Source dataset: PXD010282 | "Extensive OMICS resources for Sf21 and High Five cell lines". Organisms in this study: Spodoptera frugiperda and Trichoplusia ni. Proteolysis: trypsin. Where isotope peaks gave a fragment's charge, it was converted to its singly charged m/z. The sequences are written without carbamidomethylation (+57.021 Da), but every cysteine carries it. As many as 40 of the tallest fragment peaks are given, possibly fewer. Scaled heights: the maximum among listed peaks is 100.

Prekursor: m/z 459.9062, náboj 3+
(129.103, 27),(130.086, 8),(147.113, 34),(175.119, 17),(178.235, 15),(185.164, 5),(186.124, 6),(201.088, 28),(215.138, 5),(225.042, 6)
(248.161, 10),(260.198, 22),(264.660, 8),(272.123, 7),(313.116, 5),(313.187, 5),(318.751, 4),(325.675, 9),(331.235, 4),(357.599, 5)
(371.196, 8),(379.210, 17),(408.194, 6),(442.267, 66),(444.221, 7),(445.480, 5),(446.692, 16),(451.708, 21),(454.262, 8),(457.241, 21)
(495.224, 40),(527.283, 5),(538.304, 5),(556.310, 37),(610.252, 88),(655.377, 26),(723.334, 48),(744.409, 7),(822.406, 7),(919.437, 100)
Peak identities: 610.252 = y5; 723.334 = y6; 495.224 = y4; 556.310 = b6; 147.113 = y1; 129.103 = y1-H2O; 655.377 = b7; 457.241 = b5; 248.161 = y2; 130.086 = y1-NH3; 371.196 = int. VN(+0.98)GV; 822.406 = y7; 272.123 = int. VN(+0.98)G; 186.124 = b2; 408.194 = y3; 538.304 = b6-H2O
Candidate: GKVN(+0.98)GVVLDSCTK
Est. probability: 95%
Modified residues: deamidation on N4
Elemental formula: C57H100N16O21S
Share of listed intensity explained: 49%
Bond coverage: 9 of 12
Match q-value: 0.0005
Residues the ladder does not order: G1-K2, V3-G5